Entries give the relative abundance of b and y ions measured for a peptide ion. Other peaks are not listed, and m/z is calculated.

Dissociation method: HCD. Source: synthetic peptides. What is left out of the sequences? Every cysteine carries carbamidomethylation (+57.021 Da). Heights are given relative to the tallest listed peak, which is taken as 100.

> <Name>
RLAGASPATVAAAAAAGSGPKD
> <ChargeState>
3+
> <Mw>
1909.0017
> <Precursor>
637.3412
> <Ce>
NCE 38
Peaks
134.045:6.0 y1
262.140:16.5 y2
270.192:2.4 b2
278.664:1.9 b6++
327.190:13.3 b7++
341.230:3.9 b3
359.193:48.9 y3
362.709:12.2 b8++
387.193:1.9 y9++
398.251:1.8 b4
413.233:52.4 b9++
416.214:55.2 y4
462.767:37.2 b10++
469.288:18.7 b5
498.285:81.2 b11++
503.246:31.2 y5
533.804:23.7 b12++
556.320:100.0 b6
560.267:66.7 y6
569.322:11.3 b13++
604.841:5.1 b14++
631.305:58.4 y7
640.359:3.2 b15++
653.373:1.9 b7
702.342:61.8 y8
724.410:58.4 b8
773.379:60.4 y9
825.458:96.0 b9
844.416:50.1 y10
915.453:44.5 y11
924.526:15.3 b10
986.490:31.1 y12
995.563:12.2 b11
1066.600:3.5 b12
1085.559:3.5 y13
1186.606:1.3 y14
//

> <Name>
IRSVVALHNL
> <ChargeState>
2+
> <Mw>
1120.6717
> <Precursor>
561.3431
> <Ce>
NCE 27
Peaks
132.102:34.1 y1
246.145:18.1 y2
383.204:32.9 y3
438.774:57.3 b8++
495.796:98.7 b9++
496.288:100.0 y4
504.801:40.8 y9++
555.361:12.1 b5
626.398:20.3 b6
739.482:85.7 b7
876.541:27.7 b8
//

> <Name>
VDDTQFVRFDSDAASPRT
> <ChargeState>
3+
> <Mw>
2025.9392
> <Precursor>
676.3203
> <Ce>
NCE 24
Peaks
120.066:13.1 y1
215.103:46.6 b2
330.130:25.6 b3
373.219:7.9 y3
402.696:3.4 y8++
431.177:17.8 b4
460.251:28.9 y4
481.241:11.1 b8++
531.289:38.5 y5
533.744:17.2 y10++
559.236:14.8 b5
602.326:28.9 y6
611.794:59.2 y11++
612.288:44.7 b10++
655.804:5.5 b11++
661.328:48.1 y12++
706.304:10.7 b6
713.318:16.8 b12++
717.353:17.8 y7
734.863:96.0 y13++
748.836:8.1 b13++
784.355:5.7 b14++
798.892:57.3 y14++
804.385:24.0 y8
805.373:11.5 b7
849.416:47.8 y15++
906.929:100.0 y16++
919.412:6.5 y9
964.443:92.9 y17++
1066.480:13.0 y10
//

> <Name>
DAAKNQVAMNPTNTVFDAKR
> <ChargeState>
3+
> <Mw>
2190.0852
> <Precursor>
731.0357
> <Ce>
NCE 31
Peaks
175.119:48.8 y1
187.071:19.6 b2
258.108:11.4 b3
364.190:18.3 b7++
368.211:6.6 y6++
374.251:31.8 y3
399.709:23.2 b8++
475.756:8.0 y8++
489.278:9.7 y4
500.246:14.0 b5
522.251:15.8 b10++
574.807:100.0 y10++
628.305:38.9 b6
631.828:23.2 y11++
636.346:83.7 y5
727.373:45.9 b7
735.415:44.1 y6
798.410:49.6 b8
836.462:66.1 y7
903.452:7.7 y16++
929.451:38.1 b9
950.505:80.6 y8
1043.494:48.0 b10
1051.553:34.6 y9
1148.606:71.7 y10
1262.649:14.1 y11
//